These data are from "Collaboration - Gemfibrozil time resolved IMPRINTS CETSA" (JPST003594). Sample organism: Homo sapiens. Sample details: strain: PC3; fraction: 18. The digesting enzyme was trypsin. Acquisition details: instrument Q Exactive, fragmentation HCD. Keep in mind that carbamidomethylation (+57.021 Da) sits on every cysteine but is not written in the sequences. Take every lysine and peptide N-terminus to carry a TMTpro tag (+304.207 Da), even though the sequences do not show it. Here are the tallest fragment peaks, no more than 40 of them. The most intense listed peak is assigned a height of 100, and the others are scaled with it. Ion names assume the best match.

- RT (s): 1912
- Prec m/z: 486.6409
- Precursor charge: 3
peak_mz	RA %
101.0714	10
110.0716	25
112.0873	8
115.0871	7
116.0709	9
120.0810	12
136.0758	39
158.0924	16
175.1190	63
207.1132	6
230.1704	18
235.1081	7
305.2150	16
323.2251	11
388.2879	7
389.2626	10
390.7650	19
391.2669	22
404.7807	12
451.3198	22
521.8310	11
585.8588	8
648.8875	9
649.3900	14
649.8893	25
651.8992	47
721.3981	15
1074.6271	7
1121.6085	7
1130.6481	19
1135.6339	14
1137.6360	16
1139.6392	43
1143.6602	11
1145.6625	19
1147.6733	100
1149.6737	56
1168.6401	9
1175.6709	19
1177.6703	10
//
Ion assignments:
175.1190 → y1 +R
721.3981 → y6
404.7807 → b2++ +KA
521.8310 → b4++ +YA
585.8588 → b5++ +Q
158.0924 → y1-NH3
101.0714 → Imm-Q
112.0873 → Imm-R-NH3
136.0758 → Imm-Y
305.2150 → tag ion
Rank 1: KAYAQIR
Assignment confidence: very strong, 98%
Could also be: none
PTMs: only the fixed ones
Molecular formula: C54[13C]14H114N14[15N]4O16
Theoretical neutral mass: 1456.9011 Da
Backbone bonds with an ion: 5 of 6
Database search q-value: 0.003
Observed mass: 1456.901 Da
Order not fixed by the main ion series: Y3-A4